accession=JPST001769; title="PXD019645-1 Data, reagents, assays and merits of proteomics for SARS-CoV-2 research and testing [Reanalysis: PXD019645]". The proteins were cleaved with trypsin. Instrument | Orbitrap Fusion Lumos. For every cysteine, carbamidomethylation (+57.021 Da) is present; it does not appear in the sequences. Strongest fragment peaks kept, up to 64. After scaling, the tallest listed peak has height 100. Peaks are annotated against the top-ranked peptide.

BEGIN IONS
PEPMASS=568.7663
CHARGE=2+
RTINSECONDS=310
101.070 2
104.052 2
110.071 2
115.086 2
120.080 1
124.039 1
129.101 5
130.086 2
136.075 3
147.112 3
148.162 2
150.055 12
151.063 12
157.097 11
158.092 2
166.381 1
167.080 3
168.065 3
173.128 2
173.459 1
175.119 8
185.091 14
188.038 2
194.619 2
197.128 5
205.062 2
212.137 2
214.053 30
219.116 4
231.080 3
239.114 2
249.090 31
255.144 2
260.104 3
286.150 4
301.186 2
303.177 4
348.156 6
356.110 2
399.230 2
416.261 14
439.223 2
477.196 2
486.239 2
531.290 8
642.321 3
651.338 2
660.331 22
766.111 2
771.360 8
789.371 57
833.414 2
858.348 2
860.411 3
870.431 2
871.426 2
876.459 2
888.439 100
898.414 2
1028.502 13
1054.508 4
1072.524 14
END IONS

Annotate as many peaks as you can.
y1 +R 175.12, y2 +Q 303.18, y3 +L 416.26, y4 +D 531.29, y5 +E 660.33, y6 +E 789.37, y7 +V 888.44, b2 +TM[+15.9949] 249.09, b3 +V 348.16, b4 +E 477.20, y1-NH3 158.09, y2-NH3 286.15, y3-NH3 399.23, y5-H2O 642.32, y6-H2O 771.36, y7-H2O 870.43, b2-CH4SO 185.09, b2-H2O 231.08, b8-CH4SO 898.41, immonium Q 101.07, immonium M 104.05

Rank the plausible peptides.
1) TM[+15.9949]VEEDLQR	99%